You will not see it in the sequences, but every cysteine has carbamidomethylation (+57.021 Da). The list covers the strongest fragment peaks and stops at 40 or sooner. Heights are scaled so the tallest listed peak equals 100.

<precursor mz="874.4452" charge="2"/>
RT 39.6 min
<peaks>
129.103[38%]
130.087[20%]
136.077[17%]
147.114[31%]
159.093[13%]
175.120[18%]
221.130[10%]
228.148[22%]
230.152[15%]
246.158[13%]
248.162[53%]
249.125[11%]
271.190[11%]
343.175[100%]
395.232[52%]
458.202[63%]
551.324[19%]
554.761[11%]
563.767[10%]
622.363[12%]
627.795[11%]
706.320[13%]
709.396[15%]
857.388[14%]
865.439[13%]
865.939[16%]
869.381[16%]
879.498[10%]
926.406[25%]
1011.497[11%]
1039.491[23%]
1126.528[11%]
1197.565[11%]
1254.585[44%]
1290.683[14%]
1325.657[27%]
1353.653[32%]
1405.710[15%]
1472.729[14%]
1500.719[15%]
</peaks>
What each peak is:
- y1 +K, 147.114
- y2 +T, 248.162
- y3 +F, 395.232
- y5 +GV, 551.324
- y6 +A, 622.363
- y7 +S, 709.396
- y9 +GL, 879.498
- y12 +TFY, 1290.683
- y13 +N[+0.9840], 1405.710
- b2 +RA, 228.148
- b3 +N[+0.9840], 343.175
- b4 +N[+0.9840], 458.202
- b6 +TF, 706.320
- b7 +Y, 869.381
- b8 +G, 926.406
- b9 +L, 1039.491
- b10 +S, 1126.528
- b10^2, 563.767
- b11 +A, 1197.565
- b12 +G, 1254.585
- b12^2, 627.795
- b13 +V, 1353.653
- b14 +F, 1500.719
- y1-18, 129.103
- y1-17, 130.087
- y2-18, 230.152
- b10-18^2, 554.761
- a9, 1011.497
- a13, 1325.657
- a14, 1472.729
- precursor-18^2, 865.439
- int(TF-28), 221.130
- int(TF), 249.125
- immonium Y, 136.077
- precursor-18^2 13C, 865.939
Best match: RAN[+0.9840]N[+0.9840]TFYGLSAGVFTK
Match confidence: confident
Modifications: deamidation on N3 and deamidation on N4 | Formula: C79H118N20O25 | Calculated monoisotopic mass: 1746.8577 Da | Error: +10.4 ppm | Intensity explained: 92% | Backbone bonds with an ion: 13 of 15 | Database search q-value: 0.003 | Measured neutral mass: 1746.876 Da | Order not fixed by the main ion series: R1-A2, T5-F6

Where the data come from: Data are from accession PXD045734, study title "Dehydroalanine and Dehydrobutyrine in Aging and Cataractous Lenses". Sample organism: Homo sapiens. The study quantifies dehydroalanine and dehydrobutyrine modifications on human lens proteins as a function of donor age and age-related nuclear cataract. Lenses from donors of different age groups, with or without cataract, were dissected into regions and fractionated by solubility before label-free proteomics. The digesting enzyme was trypsin. Measured on Q Exactive (HCD).